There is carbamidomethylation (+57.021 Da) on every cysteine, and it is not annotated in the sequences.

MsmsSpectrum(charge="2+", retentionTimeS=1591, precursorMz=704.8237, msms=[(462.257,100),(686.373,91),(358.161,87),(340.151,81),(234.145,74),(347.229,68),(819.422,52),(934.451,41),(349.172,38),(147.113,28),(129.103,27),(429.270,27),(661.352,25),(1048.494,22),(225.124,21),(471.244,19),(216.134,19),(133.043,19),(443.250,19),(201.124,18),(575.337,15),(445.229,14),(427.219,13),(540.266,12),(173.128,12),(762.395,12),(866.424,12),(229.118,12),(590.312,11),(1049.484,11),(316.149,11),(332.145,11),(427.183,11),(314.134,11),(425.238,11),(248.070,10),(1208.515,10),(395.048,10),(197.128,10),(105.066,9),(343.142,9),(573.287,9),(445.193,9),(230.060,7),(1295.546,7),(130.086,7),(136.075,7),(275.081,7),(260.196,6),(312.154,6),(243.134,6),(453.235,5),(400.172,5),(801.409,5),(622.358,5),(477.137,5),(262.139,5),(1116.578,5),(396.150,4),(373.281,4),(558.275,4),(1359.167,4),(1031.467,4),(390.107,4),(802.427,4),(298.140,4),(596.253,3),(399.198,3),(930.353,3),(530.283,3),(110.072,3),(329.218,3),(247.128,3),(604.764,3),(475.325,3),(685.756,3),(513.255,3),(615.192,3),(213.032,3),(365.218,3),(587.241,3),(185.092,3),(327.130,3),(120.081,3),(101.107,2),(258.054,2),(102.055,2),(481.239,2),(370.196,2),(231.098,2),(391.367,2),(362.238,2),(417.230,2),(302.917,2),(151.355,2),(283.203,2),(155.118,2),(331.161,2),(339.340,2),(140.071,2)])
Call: LSCNDGTAQISDK [confident]
Modifications: only the fixed ones
Formula: C55H93N17O24S
Theoretical neutral mass: 1407.6300 Da
Intensity explained: 39%
Source protein: PASTA domain-containing protein (FUT82_09325, A0A0B7GWH7)
Position in protein: 327-339
Order not fixed by the main ion series: none
Ion assignments: 147.11 y1 +K | 262.14 y2 +D | 349.17 y3 +S | 462.26 y4 +I | 590.31 y5 +Q | 661.35 y6 +A | 762.40 y7 +T | 819.42 y8 +G | 934.45 y9 +D | 1048.49 y10 +N | 1208.52 y11 +C | 604.76 y11++ | 1295.55 y12 +S | 201.12 b2 +LS | 129.10 y1-H2O | 130.09 y1-NH3 | 331.16 y3-H2O | 332.15 y3-NH3 | 445.23 y4-NH3 | 573.29 y5-NH3 | 801.41 y8-H2O | 1031.47 y10-NH3 | 596.25 y11-NH3++ | 343.14 b3-H2O | 930.35 b9-NH3 | 173.13 a2 | 298.14 internal ISD-H2O | 316.15 internal ISD | 390.11 internal CND | 477.14 internal SCND | 101.11 imm K | 133.04 imm C(cam)

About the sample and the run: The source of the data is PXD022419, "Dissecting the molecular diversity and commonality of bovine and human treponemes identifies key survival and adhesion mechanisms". Conditions of this sample: organism: Treponema phagedenis; material: cell pellet. Digestion: trypsin. MS/MS acquired on Q Exactive.